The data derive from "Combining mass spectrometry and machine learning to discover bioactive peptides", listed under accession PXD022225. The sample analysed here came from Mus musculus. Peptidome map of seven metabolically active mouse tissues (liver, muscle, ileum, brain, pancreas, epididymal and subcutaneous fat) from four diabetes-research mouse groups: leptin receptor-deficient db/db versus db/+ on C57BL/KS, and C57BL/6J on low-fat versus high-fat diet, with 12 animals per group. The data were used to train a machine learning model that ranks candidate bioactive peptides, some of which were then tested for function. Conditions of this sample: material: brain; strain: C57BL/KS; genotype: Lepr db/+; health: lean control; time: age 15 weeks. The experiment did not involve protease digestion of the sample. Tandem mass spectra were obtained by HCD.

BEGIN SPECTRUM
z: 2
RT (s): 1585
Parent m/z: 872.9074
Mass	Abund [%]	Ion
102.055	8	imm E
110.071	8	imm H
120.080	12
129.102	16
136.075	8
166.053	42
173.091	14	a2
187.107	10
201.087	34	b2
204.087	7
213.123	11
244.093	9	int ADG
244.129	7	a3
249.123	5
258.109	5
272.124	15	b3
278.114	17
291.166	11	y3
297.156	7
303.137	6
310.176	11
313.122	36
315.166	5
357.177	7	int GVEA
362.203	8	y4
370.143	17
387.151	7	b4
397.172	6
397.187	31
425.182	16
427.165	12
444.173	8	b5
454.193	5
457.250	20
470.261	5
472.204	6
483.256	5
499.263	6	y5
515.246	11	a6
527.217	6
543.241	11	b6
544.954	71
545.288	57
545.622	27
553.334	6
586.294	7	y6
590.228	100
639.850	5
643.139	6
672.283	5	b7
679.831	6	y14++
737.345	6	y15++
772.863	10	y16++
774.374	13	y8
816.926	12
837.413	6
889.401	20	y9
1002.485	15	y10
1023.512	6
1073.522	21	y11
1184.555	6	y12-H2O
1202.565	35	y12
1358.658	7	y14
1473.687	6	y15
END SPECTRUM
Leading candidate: AEADGVEALDSTSHAKSG
Confidence: almost certain, 99%
Not ruled out: none in contention
Mods: none
Precursor error: +5.2 ppm
Bonds covered: 13 of 17
Source protein: Sortilin (Sort1, Q6PHU5)
Species: Mus musculus
Neutral mass: 1743.800 Da
Order not shown by the fragments: A1-E2, S11-T12, K16-G18